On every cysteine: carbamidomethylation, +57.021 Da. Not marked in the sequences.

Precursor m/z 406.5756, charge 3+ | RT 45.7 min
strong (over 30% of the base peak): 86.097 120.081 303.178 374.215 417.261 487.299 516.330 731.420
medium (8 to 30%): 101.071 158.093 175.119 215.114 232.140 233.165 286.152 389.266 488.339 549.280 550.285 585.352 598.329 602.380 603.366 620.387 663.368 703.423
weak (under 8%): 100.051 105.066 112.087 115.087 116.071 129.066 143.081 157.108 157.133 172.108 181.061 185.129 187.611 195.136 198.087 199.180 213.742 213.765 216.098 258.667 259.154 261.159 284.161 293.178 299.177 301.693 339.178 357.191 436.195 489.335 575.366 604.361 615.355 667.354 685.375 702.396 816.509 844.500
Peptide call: RFLVSQLAAGR (prob. 0.99)
Modifications: none
Chemical formula: C54H92N18O14
Monoisotopic mass: 1216.7040 Da
Mass error: +0.8 ppm
Explained intensity: 82%
Cleavages seen: 8 of 10
Annotation: 374.22 -> y_4, 86.10 -> immonium L/I, 417.26 -> b_3, 303.18 -> y_3, 487.30 -> y_5, 516.33 -> b_4, 731.42 -> b_6, 120.08 -> immonium F, 585.35 -> b_5-H2O, 175.12 -> y_1, 703.42 -> a_6, 158.09 -> y_1-NH3, 233.17 -> int FL-CO, 101.07 -> immonium Q, 389.27 -> a_3, 215.11 -> y_2-NH3, 603.37 -> b_5, 598.33 -> y_6-NH3, 232.14 -> y_2, 286.15 -> y_3-NH3, 198.09 -> int SQ-H2O, 216.10 -> int SQ, 115.09 -> int AA-CO, 112.09 -> immonium R-NH3, 702.40 -> y_7, 185.13 -> int LA, 157.11 -> y_1-H2O, 575.37 -> a_5, 816.51 -> a_7, 293.18 -> b_5-H2O++, 129.07 -> int AG, 258.67 -> b_4++, 261.16 -> int FL, 357.19 -> y_4-NH3, 615.36 -> y_6, 157.13 -> int LA-CO, 143.08 -> int AA, 187.61 -> y_4++, 844.50 -> b_7

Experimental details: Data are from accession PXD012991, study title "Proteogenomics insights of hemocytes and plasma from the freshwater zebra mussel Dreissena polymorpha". Origin (species): Dreissena polymorpha. Proteogenomic study of zebra mussel hemolymph combining RNA-seq-derived protein databases with shotgun proteomics to discover immune proteins in hemocytes and plasma. Four hemolymph-derived protein samples were analysed. Proteolytic enzyme: trypsin. The mass spectrometer was Q Exactive.